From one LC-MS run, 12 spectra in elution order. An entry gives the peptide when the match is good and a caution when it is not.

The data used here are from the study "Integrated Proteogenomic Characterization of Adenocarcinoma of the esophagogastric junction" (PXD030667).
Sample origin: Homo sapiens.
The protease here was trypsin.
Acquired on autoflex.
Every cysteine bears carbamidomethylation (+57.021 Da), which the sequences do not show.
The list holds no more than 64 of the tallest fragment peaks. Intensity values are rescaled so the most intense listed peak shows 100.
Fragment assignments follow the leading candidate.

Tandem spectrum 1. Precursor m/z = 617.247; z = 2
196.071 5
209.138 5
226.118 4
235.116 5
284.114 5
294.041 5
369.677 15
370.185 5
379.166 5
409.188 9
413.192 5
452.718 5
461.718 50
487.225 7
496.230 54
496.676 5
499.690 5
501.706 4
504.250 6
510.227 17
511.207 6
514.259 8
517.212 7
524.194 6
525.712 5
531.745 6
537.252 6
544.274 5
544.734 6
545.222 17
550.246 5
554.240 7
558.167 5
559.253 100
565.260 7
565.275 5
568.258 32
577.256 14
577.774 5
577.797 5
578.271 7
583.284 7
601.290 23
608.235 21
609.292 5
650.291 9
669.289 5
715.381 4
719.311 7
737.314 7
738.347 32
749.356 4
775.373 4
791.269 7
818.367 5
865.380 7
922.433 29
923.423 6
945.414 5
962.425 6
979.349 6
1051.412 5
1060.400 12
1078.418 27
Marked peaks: y5 (514.26), y6 +S (601.29), y7 +H (738.35), y7 2+ (369.68), y8 2+ +S (413.19), y9 +P (922.43), y9 2+ (461.72), y10 2+ +S(+79.97) (545.22), b8 (791.27), b10 +TS (979.35), b11 +V (1078.42), y6-H2O (583.28), y9-H2O 2+ (452.72), y10-H3PO4 2+ (496.23), b11-H2O (1060.40), precursor-H3PO4 2+ (568.26), precursor-H2O 2+ (608.24)
Best candidate: GSS(+79.97)PSHSATSVH [very high]

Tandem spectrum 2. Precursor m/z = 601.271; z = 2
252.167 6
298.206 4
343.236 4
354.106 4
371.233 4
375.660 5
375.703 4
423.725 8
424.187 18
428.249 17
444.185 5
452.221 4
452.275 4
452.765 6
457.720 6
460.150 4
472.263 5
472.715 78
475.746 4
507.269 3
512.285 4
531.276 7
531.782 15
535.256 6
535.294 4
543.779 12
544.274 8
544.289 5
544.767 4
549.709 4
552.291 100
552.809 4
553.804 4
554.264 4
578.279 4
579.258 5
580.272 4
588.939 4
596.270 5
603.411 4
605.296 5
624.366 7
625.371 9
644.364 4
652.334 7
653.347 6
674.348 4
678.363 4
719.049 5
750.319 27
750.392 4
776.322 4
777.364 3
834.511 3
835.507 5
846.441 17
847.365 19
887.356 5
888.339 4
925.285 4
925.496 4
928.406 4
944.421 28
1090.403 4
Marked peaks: y3 +PVR (371.23), y6 +PDS(+79.97) (750.32), y6 2+ (375.66), y7 +P (847.37), y7 2+ (424.19), y8 +P (944.42), y8 2+ (472.72), b4 (452.22), y6-H3PO4 (652.33), y8-H3PO4 (846.44), y8-H3PO4 2+ (423.73), b5-H2O (531.28), precursor-H3PO4 2+ (552.29)
Best candidate: AWPPPDS(+79.97)PVR [low]

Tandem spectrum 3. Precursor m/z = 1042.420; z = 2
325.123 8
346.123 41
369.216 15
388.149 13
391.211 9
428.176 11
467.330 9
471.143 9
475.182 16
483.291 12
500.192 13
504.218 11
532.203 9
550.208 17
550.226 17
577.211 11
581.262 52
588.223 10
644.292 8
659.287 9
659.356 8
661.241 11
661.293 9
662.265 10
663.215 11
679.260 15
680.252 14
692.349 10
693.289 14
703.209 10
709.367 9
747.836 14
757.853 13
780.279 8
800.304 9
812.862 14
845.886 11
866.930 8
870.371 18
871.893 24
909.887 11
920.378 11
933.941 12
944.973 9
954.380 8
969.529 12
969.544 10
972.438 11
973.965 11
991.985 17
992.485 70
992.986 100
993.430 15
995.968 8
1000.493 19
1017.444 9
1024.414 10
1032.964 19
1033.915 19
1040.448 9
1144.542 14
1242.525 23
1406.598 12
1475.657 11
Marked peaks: y5 (581.26), y6 +K (709.37), y9 +SDE (1040.45), y11 +SD (1242.53), y16 2+ (920.38), b3 +DET (346.12), b5 +FG (550.21), b6 +E (679.26), y5-H3PO4 (483.29), y6-NH3 (692.35), y11-H3PO4 (1144.54), b4-H2O (475.18), b5-H2O (532.20), b6-H2O (661.24), precursor-H3PO4 2+ (993.43), precursor-NH3 2+ (1033.92), int KPLK (467.33)
Best candidate: DETFGEYSDSDEKPLKGS(+79.97) [high]

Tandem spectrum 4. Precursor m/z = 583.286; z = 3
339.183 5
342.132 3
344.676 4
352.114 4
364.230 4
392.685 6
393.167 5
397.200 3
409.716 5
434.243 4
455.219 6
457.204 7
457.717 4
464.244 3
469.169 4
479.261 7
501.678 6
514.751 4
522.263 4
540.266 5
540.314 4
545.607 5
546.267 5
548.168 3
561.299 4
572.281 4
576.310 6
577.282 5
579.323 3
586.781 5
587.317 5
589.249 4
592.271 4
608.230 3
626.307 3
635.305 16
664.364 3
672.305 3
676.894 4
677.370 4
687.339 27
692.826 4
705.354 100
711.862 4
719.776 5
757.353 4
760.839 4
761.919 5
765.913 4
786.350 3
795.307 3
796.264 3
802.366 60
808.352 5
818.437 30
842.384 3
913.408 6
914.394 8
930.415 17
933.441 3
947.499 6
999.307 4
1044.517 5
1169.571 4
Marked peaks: y4 (464.24), y5 +P (561.30), y7 +GS(-18.01) (687.34), y8 +D (802.37), y9 +Q (930.42), y10 2+ +I (522.26), y11 2+ +E (586.78), y12 2+ +P (635.31), y13 2+ +D (692.83), b3 +IHI (364.23), b4 +D (479.26), b5 +P (576.31), b6 +E (705.35), b7 +I (818.44), b7 2+ (409.72), y8-H2O 2+ (392.69), y9-NH3 (913.41), y9-NH3 2+ (457.20), y12-H2O 2+ (626.31), b11-H2O (1169.57), precursor-H2O 3+ (577.28)
Best candidate: IHIDPEIQDGS(-18.01)PTTSR [high]

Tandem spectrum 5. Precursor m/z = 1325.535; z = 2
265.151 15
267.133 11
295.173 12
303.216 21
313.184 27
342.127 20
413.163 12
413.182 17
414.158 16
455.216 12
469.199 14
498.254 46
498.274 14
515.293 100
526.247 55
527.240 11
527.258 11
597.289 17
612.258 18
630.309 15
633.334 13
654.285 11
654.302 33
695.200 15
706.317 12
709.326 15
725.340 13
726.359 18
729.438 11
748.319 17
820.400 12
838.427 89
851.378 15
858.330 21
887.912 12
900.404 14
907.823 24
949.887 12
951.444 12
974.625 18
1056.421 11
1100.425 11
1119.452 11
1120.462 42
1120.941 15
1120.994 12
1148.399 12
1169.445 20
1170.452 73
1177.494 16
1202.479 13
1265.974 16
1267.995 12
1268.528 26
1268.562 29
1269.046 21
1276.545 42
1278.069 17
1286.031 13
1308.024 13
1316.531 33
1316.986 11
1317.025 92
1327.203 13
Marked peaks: y2 +KR (303.22), y4 +PD (515.29), y5 +D (630.31), y19 2+ (1120.94), y20 2+ +P (1169.45), b3 +QAI (313.18), b6 +PED (654.30), b7 +A (725.34), b8 +I (838.43), y4-NH3 (498.27), y17-H3PO4 2+ (949.89), y20-H3PO4 2+ (1120.46), b3-H2O (295.17), precursor-H3PO4 2+ (1276.55), precursor-H2O 2+ (1316.53), precursor-NH3 2+ (1317.03), int PED (342.13), int PEDA (413.16), int PEDAI (526.25)
Best candidate: QAIPEDAIPEES(+79.97)GDEDEDDPDKR [low]

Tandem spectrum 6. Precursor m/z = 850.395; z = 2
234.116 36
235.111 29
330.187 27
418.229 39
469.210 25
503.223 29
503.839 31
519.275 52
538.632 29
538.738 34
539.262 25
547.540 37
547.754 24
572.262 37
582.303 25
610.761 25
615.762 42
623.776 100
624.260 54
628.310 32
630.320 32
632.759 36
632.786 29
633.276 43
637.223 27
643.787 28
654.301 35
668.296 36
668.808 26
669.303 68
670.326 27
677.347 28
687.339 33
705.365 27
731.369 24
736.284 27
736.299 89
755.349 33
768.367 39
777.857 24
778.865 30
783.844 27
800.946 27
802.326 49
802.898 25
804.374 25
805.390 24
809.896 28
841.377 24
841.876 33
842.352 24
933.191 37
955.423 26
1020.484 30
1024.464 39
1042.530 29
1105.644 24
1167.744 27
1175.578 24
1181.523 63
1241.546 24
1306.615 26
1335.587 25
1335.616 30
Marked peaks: y4 (418.23), y5 +T (519.28), y7 +AS (677.35), b5 (637.22), b6 +V (736.30), b10 2+ (547.75), b11 +S (1181.52), b5-H3PO4 (539.26), b9-H2O 2+ (503.22), b10-H2O 2+ (538.74), b12-H2O 2+ (632.79), b12-NH3 2+ (633.28), b13-H2O (1335.59), b13-H3PO4 2+ (628.31), b13-H2O 2+ (668.30), b15-H2O 2+ (768.37), precursor-H2O 2+ (841.38), precursor-NH3 2+ (841.88)
Best candidate: TRS(+79.97)PDVISSASTALSQ [low]

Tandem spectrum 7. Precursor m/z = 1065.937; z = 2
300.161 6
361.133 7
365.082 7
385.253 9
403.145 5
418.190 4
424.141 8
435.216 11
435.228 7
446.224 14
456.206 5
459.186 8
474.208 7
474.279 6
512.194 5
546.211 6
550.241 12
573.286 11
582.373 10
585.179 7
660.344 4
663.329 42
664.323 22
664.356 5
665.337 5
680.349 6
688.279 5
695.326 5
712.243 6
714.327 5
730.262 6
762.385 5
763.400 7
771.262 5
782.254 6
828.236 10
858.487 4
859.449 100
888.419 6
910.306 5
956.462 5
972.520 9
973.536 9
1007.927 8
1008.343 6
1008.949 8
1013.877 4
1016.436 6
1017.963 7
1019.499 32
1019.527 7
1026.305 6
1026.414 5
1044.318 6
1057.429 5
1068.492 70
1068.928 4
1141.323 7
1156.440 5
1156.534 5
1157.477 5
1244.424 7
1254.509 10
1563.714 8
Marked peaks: y4 (435.22), y5 +D (550.24), y6 +L (663.33), y7 +V (762.39), y8 +P (859.45), y9 +L (972.52), b8 (828.24), b10 +SE (1044.32), y4-NH3 (418.19), b8-H3PO4 (730.26), b10-H2O (1026.31), b11-H2O (1141.32), precursor-NH3 2+ (1057.43)
Best candidate: N(+0.98)GT(+79.97)GQSSDSEDLPVLDNSSK [moderate] or NGTGQSSDS(+79.97)EDLPVLDNSSK picked at isotope +1 [very low]

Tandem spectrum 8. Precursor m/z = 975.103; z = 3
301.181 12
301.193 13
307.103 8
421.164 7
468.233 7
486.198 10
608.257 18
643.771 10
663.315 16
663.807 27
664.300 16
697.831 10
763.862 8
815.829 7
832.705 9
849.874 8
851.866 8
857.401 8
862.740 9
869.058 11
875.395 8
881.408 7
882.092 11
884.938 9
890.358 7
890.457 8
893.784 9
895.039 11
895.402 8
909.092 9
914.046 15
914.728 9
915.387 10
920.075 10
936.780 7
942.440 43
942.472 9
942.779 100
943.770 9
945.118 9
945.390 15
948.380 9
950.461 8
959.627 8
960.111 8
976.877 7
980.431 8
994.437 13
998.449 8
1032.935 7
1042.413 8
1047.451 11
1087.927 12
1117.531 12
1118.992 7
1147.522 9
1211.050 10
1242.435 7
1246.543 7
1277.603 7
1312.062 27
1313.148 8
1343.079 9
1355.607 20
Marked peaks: y12 2+ (663.32), y15 2+ +PLS(+79.97) (851.87), y17 2+ +ER (994.44), b22 2+ (1312.06), y13-H3PO4 2+ (697.83), y21-H3PO4 2+ (1211.05), b9-H2O (1047.45), precursor-H3PO4 3+ (942.44), precursor-H3PO4 3+ isotope (942.78)
Best candidate: AIGYEECIERPLS(+79.97)PHMEQSSLDPGK [very low] or AIGYEECIERPLSPHMEQS(+79.97)SLDPGK [very low] or AIGYEECIERPLSPHMEQSS(+79.97)LDPGK [very low]
Same sequence; the site is what is uncertain.

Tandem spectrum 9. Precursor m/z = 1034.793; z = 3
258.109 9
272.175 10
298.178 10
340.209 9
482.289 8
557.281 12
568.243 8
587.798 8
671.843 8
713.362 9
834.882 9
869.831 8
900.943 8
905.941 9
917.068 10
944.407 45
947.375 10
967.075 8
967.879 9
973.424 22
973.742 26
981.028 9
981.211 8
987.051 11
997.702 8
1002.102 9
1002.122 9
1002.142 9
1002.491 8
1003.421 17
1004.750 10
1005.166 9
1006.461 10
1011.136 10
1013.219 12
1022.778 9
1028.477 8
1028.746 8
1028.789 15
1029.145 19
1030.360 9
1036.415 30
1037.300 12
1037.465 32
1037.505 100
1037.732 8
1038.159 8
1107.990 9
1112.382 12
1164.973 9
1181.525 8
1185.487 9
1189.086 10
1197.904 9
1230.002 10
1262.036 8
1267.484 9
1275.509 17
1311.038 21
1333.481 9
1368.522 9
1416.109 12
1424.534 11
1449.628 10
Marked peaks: none
Best candidate: unknown

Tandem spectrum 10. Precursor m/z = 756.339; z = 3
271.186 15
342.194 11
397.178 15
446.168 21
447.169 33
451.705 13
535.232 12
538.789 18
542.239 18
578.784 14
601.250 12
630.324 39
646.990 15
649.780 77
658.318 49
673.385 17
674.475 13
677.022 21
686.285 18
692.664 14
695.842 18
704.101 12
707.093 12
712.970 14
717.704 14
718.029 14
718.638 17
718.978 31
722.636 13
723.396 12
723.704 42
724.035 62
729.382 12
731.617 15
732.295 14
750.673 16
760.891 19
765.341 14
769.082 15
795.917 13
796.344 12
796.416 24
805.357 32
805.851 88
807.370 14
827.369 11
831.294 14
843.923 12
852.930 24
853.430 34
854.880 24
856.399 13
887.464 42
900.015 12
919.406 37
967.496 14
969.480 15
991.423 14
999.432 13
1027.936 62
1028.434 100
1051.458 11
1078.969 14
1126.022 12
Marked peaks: y5 (765.34), y6 2+ +H (451.71), y9 2+ +SPD (601.25), y10 2+ +P (649.78), y13 2+ +VPD (805.36), y14 2+ +V (854.88), y15 2+ +E (919.41), y16 2+ +C (999.43), y17 2+ +G (1027.94), b6 (658.32), b9 +VPD (969.48), y13-H2O 2+ (796.34), a6 (630.32), precursor-NH3 3+ (750.67), int VGCE (446.17), y17 2+ isotope (1028.43)
Best candidate: LVGCEVVPDPSPDHLY(+79.97)SFR [high]

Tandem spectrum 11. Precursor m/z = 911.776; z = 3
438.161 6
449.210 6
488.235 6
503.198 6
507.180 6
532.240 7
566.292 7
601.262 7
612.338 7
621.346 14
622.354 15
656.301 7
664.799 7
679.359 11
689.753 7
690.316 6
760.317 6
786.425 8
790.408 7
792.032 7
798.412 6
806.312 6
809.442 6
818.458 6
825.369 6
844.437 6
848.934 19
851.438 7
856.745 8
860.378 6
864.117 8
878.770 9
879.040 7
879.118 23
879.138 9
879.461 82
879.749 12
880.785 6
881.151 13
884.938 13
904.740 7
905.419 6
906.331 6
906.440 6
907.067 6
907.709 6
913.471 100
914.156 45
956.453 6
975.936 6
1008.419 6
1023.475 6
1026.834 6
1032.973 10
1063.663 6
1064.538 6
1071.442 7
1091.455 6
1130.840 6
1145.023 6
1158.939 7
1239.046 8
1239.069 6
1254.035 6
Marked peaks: y9 2+ (601.26), y15 2+ (860.38), y18 2+ +RAV (1023.48), y21 2+ +TAA (1145.02), b9 (913.47), precursor-NH3 3+ (905.42)
Best candidate: LEEATAARAVAFAAASRGECTET(+79.97)LR picked at isotope +2 [very low] or LEEATAARAVAFAAASRGECT(+79.97)ETLR picked at isotope +2 [very low] or LEEATAARAVAFAAAS(+79.97)RGECTETLR picked at isotope +2 [very low]
Same sequence; the site is what is uncertain.

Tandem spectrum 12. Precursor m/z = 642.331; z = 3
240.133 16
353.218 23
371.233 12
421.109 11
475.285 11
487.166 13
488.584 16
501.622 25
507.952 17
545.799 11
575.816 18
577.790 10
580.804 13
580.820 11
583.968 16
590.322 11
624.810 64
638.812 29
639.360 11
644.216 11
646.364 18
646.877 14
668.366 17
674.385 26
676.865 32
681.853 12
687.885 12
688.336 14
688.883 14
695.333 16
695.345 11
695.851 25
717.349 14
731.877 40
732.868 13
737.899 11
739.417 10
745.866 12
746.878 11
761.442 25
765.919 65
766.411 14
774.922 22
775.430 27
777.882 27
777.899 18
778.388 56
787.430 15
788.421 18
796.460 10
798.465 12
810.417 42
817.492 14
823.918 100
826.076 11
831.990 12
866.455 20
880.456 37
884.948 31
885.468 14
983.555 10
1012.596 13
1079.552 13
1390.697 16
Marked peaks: y4 (475.29), y13 2+ (777.88), y15 2+ +TI (884.95), b4 (371.23), b7 +PYR (787.43), b9 +PK (1012.60), b15 2+ (823.92), b16 2+ +I (880.46), y11-H2O 2+ (638.81), b3-H2O (240.13), b4-H2O (353.22), b11-NH3 2+ (590.32), b13-H3PO4 2+ (676.87), b13-NH3 2+ (717.35), b15-H3PO4 2+ (774.92), int PYRPKP (739.42), b15-H3PO4 2+ isotope (775.43)
Best candidate: GVTIPYRPKPSSS(+79.97)PVIF [low] or GVTIPYRPKPS(+79.97)SSPVIF [very low] or GVTIPYRPKPSS(+79.97)SPVIF [very low]
Same sequence; the site is what is uncertain.